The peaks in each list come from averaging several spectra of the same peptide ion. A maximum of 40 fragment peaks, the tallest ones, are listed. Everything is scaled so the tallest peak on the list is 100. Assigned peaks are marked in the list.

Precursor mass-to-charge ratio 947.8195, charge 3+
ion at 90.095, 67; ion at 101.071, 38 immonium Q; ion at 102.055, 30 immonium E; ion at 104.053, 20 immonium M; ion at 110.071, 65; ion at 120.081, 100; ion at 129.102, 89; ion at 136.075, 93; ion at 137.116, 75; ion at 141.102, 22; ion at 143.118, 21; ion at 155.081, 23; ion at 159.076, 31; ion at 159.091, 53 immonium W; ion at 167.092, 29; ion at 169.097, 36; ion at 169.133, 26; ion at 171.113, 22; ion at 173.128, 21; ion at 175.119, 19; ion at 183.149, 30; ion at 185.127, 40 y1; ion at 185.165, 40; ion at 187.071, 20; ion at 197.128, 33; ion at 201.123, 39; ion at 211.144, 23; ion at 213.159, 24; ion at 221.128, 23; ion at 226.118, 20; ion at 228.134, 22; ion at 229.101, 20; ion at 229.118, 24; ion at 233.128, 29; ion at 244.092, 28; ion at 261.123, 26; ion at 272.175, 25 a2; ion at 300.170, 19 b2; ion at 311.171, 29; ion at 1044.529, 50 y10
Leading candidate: WLVGGGALTTPVNEAMTVGGTTLQSQSR[Label:13C(6)15N(4)] (0.60) or M[Oxidation]IAHLQKLSFGQVVRNDGPESHFSK (0.05)

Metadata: The sample was taken from Escherichia coli. Precursor fragmentation: HCD.